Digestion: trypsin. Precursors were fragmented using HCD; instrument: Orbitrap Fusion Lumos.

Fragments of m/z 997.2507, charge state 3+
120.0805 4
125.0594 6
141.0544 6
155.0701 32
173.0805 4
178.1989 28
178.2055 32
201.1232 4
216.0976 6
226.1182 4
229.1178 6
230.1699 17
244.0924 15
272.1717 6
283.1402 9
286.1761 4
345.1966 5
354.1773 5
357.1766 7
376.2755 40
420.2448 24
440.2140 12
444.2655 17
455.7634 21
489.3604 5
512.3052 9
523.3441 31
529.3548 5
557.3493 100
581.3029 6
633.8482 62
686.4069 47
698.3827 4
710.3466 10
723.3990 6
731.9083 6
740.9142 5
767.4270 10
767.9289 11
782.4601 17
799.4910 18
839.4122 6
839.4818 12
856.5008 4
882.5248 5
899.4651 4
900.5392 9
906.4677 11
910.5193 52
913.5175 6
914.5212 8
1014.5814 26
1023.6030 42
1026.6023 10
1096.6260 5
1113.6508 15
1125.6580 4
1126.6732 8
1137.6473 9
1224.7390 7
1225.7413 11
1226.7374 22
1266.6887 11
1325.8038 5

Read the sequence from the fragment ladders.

Precursor record: m/z 997.2507 | charge 3+ | neutral mass 2988.730 Da.

Starting from water plus a proton (19.018), the y series reads from the C-terminus:
y1 376.2755: +357.2577 = K(+229.16)
y2 523.3441: +147.0686 = F
y3 686.4069: +163.0628 = Y
y4 799.4910: +113.0841 = L/I
y5 900.5392: +101.0482 = T
y6 1014.5814: +114.0422 = N
y7 1113.6508: +99.0694 = V
y8 1226.7374: +113.0866 = L/I
y9 1325.8038: +99.0664 = V
From the last y ion to the intact peptide (MH+): 1663.93 = a gap that this step does not resolve

b series, read from the N-terminus, starting from a proton (1.007):
b1 345.1966: +344.1893 = D with the terminal +229.16
b2 444.2655: +99.0689 = V
b3 557.3493: +113.0838 = L/I
b5 782.4601: +225.1108 = possibly P + Q
b6 839.4818: +57.0217 = G
b7 910.5193: +71.0375 = A
b8 1023.6030: +113.0837 = L/I
b9 1137.6473: +114.0443 = N
b10 1266.6887: +129.0414 = E

b 1266.6887 plus y 1325.8038 differs from the neutral mass plus two protons by 398.25 = a gap that this step does not resolve

Result: (tmt)-DVL[225.1108 Da]GALNE[398.25 Da]VLVNTLYFK(tmt), incomplete where a mass is shown. Mass does not tell L from I, so L stands for either.

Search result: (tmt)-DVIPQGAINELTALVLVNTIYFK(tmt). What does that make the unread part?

PQ weighs 225.111, for the gap of 225.1108.
LTAL weighs 398.253, for the gap of 398.25.
Peptide mass: 2988.731 Da (calculated).

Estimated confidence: 0.99
What each peak is: 557.3493 is b3, 910.5193 is b7, 686.4069 is y3, 1023.6030 is b8, 376.2755 is y1, 523.3441 is y2, 1014.5814 is y6, 1226.7374 is y8, 799.4910 is y4, 782.4601 is b5, 230.1699 is whole tag, 444.2655 is b2, 1113.6508 is y7, 244.0924 is int. NE, 839.4818 is b6, 1266.6887 is b10, 900.5392 is y5, 1137.6473 is b9, 283.1402 is int. PQG, 357.1766 is int. INE, 581.3029 is int. PQGAIN, 216.0976 is int. NT, 529.3548 is a3, 882.5248 is y5-H2O, 354.1773 is int. PQGA, 1325.8038 is y9, 1096.6260 is y7-NH3, 345.1966 is b1, 286.1761 is int. LTA, 120.0805 is immonium F, 226.1182 is int. PQ